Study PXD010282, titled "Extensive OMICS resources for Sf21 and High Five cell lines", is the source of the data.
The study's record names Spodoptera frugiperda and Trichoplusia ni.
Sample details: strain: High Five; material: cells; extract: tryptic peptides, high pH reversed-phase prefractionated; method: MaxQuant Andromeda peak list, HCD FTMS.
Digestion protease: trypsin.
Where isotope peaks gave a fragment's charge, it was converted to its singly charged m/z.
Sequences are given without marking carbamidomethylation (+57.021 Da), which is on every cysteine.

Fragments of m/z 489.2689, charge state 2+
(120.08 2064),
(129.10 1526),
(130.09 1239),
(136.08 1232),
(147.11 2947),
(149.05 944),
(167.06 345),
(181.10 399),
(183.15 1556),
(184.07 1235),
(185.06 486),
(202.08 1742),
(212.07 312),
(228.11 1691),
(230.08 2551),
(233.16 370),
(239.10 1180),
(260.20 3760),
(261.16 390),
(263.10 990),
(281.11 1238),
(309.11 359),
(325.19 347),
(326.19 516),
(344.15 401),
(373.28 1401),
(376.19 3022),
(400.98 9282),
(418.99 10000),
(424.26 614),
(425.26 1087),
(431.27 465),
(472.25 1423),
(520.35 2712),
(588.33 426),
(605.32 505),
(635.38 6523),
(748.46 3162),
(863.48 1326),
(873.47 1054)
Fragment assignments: y1 +K 147.11, y2 +L 260.20, y3 +I 373.28, y4 +F 520.35, y5 +D 635.38, y6 +L 748.46, y7 +D 863.48, b2 +ND 230.08, y1-H2O 129.10, y1-NH3 130.09, b2-H2O 212.07, a2 202.08, int FI-CO 233.16, int FI 261.16, int DF 263.10, int DLD 344.15, int LDF 376.19, Imm-F 120.08
Peptide matches:
* NDLDFILK (prob. 99%)
Modifications: none
Formula: C45H72N10O14
Cleavages seen: 7 of 7
Source protein: Graves disease carrier protein-like isoform X1 (LOC113499501, A0A7E5W5A2)
Precursor neutral mass: 976.523 Da
Order taken from the database: none